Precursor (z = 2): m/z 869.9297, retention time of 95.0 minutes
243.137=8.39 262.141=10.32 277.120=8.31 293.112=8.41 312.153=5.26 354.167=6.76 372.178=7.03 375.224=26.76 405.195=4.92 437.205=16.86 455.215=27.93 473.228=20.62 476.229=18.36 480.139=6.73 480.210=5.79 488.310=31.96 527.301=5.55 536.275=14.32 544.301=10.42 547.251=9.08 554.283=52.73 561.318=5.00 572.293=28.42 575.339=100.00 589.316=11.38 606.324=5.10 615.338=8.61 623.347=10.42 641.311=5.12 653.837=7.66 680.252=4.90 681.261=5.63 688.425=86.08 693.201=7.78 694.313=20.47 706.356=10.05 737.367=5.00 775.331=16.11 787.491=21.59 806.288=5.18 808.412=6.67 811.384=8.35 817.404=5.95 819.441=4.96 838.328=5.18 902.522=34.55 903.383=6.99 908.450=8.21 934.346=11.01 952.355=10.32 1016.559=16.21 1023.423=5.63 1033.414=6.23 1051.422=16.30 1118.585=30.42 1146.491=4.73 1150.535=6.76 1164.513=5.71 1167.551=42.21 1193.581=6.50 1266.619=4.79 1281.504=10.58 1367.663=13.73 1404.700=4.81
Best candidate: ELETVC[Trioxidation]NDVLSLLDK
ID confidence: 0.90
Mods: trioxidation on C6 | Chemical formula: C72H123N17O30S | Calculated monoisotopic mass: 1737.8342 Da | Intensity explained: 65% | Backbone bonds with an ion: 12 of 14 | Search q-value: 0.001 | Source protein: 14-3-3 protein eta (YWHAH, Q04917) | Order not fixed by the main ion series: E1-L2, D14-K15
Fragment matches: [(262.141, "y2"), (375.224, "y3"), (488.310, "y4"), (575.339, "y5"), (688.425, "y6"), (787.491, "y7"), (902.522, "y8"), (1016.559, "y9"), (1167.551, "y10"), (1266.619, "y11"), (1367.663, "y12"), (243.137, "b2"), (372.178, "b3"), (473.228, "b4"), (572.293, "b5"), (952.355, "b8"), (1051.422, "b9"), (1164.513, "b10"), (1150.535, "y10-NH3"), (354.167, "b3-H2O"), (455.215, "b4-H2O"), (554.283, "b5-H2O"), (934.346, "b8-H2O"), (1033.414, "b9-H2O"), (1146.491, "b10-H2O"), (544.301, "a5"), (480.139, "internal-VC[Trioxidation]ND")]

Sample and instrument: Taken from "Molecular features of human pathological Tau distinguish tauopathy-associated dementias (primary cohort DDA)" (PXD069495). organism=Homo sapiens. The peptides come from proteins digested with trypsin. Which instrument? timsTOF Pro.